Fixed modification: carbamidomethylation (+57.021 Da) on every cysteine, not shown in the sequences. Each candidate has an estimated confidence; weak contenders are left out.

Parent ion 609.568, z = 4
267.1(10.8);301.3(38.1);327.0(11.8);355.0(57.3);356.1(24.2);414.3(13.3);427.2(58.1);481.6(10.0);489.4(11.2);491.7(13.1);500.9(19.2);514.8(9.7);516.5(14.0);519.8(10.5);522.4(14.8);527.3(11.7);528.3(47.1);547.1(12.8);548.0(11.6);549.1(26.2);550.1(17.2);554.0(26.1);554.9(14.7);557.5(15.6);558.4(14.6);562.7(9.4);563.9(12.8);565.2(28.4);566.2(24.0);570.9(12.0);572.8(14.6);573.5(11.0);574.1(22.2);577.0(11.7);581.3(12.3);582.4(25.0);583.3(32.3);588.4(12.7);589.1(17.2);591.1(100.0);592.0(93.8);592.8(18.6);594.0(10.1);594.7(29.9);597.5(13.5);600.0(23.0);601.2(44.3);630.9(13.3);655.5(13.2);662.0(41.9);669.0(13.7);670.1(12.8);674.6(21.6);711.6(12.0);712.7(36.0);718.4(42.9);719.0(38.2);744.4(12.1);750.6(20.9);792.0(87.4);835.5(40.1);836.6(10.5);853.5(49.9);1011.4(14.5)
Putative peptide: CVKSQIHEPENLM(+15.99)PTQIIPGK
How sure: secure, 99%
Competing matches: n/a
Modifications: oxidation on M13; Formula: C105H175N29O33S2; Theoretical neutral mass: 2434.2349 Da; Intensity explained: 31%; Cleavages seen: 7 of 20; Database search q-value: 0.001; From protein: Lysine-specific demethylase 3A (Kdm3a, Q6PCM1); Protein positions: 709-729; Measured neutral mass: 2434.243 Da
Fragment ions: 301.3 = y3 | 414.3 = y4 | 527.3 = y5 | 655.5 = y6 | 557.5 = y10²⁺ | 662.0 = b11²⁺ | 718.4 = b12²⁺ | 528.3 = b13³⁺ | 712.7 = b18³⁺ | 427.2 = b7²⁺ or y8²⁺ | 792.0 = y14²⁺ or b13²⁺ | 835.5 = b7-H2O or y8-H2O | 853.5 = y8 or b7

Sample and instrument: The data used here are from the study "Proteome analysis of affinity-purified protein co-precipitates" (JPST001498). The sample under study is from Mus musculus. Protease for the digest: trypsin. Recorded on LTQ Orbitrap Elite. Low-resolution MS/MS; allow 0.5 m/z on fragment masses.